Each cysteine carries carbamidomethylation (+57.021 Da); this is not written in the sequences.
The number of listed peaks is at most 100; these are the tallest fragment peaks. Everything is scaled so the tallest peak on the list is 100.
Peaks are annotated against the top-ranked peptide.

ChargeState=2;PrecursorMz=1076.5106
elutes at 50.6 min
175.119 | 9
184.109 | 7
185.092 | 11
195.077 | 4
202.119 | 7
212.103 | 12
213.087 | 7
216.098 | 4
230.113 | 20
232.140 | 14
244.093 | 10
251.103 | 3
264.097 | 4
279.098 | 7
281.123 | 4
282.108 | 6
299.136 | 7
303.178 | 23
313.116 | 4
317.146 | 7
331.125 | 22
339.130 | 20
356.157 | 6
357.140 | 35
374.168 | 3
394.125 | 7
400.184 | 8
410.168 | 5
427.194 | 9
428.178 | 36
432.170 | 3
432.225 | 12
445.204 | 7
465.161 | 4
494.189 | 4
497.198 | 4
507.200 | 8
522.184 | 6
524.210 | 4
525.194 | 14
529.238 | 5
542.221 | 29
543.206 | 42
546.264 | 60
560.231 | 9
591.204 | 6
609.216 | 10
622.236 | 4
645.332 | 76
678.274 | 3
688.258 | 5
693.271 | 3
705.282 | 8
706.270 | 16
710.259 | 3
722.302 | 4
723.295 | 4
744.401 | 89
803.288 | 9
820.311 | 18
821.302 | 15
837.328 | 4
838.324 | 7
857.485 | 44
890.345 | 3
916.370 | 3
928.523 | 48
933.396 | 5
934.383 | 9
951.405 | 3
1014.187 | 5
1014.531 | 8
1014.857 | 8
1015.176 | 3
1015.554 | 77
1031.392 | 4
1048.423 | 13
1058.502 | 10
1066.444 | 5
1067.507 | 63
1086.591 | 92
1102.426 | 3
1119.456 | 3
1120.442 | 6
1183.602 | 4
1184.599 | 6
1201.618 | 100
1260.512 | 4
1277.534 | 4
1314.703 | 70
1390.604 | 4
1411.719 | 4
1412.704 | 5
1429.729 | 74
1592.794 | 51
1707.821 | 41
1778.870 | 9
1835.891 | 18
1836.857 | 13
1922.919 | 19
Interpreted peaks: 1201.618 -> y(12), 1086.591 -> y(11), 744.401 -> y(7), 1015.554 -> y(10), 645.332 -> y(6), 1429.729 -> y(14), 1314.703 -> y(13), 1067.507 -> prec-H2O++, 546.264 -> y(5), 1592.794 -> y(15), 928.523 -> y(9), 857.485 -> y(8), 543.206 -> b(6)-NH3, 1707.821 -> y(16), 428.178 -> b(5)-NH3, 357.140 -> b(4)-NH3, 542.221 -> b(6)-H2O, 303.178 -> y(3), 331.125 -> int(SGAD), 230.113 -> b(2), 1922.919 -> y(19), 1835.891 -> y(18), 820.311 -> b(8)-H2O, 706.270 -> b(7)-NH3, 821.302 -> b(8)-NH3, 232.140 -> y(2), 1048.423 -> b(10)-H2O, 212.103 -> b(2)-H2O, 432.225 -> y(4), 244.093 -> int(NE), 427.194 -> b(5)-H2O, 1778.870 -> y(17), 934.383 -> b(9)-NH3, 175.119 -> y(1), 560.231 -> b(6), 705.282 -> b(7)-H2O, 445.204 -> b(5), 202.119 -> a(2), 299.136 -> b(3)-H2O, 213.087 -> b(2)-NH3, 394.125 -> int(DYD), 317.146 -> b(3), 279.098 -> int(DY), 838.324 -> b(8), 1120.442 -> b(11)-NH3, 356.157 -> b(4)-H2O, 1184.599 -> y(12)-NH3, 933.396 -> b(9)-H2O, 529.238 -> y(5)-NH3, 1412.704 -> y(14)-NH3, 465.161 -> int(ADYD), 723.295 -> b(7), 216.098 -> int(SGA), 1390.604 -> b(14)-H2O, 1183.602 -> y(12)-H2O, 1411.719 -> y(14)-H2O, 1277.534 -> b(13)-H2O, 251.103 -> int(DY-CO), 1119.456 -> b(11)-H2O, 374.168 -> b(4), 951.405 -> b(9)
Possible sequences:
* QTSGADYDLDASAIVVNEAGR	very high, 99%
Modified residues: none
Chemical formula: C89H142N26O36
Bond coverage: 19 of 20
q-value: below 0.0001

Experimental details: Source organism: Frankia alni ACN14a. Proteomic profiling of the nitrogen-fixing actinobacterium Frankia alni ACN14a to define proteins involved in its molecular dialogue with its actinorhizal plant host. Sample conditions: strain: ACN14a. Digest: trypsin. Instrument: Q Exactive.